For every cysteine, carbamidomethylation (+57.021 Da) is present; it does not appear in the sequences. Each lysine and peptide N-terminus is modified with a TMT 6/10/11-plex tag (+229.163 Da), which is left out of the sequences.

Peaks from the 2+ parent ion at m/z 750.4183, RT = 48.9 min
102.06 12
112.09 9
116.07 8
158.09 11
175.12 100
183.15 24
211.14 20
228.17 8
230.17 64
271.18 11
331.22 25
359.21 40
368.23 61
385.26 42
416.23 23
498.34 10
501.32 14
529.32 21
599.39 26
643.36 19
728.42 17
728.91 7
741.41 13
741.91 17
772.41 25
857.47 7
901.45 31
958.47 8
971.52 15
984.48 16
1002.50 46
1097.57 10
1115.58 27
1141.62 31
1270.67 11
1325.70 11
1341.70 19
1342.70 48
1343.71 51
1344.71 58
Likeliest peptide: EGINEETIPLR (prob. 0.99)
Chemical formula: C62[13C]4H111N16[15N]O22; Precursor mass error: +1.8 ppm; Intensity explained: 77%; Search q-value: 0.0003; Source protein: Proteasome subunit beta (PSMB1, I3KK74); Residues: 223-233; Species: Oreochromis niloticus; Observed mass: 1498.822 Da; Residues the ladder does not order: P9-L10
Explained peaks: 175.12 = y1 | 385.26 = y3 | 498.34 = y4 | 599.39 = y5 | 728.42 = y6 | 857.47 = y7 | 971.52 = y8 | 1141.62 = y10 | 359.21 = b1 | 416.23 = b2 | 529.32 = b3 | 643.36 = b4 | 772.41 = b5 | 901.45 = b6 | 1002.50 = b7 | 1115.58 = b8 | 158.09 = y1-NH3 | 271.18 = y2-NH3 | 368.23 = y3-NH3 | 984.48 = b7-H2O | 1097.57 = b8-H2O | 331.22 = a1 | 501.32 = a3 | 741.41 = p-H2O^2 | 741.91 = p-NH3^2 | 183.15 = internal-IP-CO | 211.14 = internal-IP | 102.06 = imm. E | 112.09 = imm. R-NH3 | 230.17 = cleaved tag

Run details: Species of origin: Oreochromis niloticus niloticus. Digestion was done with trypsin. Instrument and fragmentation method: Q Exactive, HCD.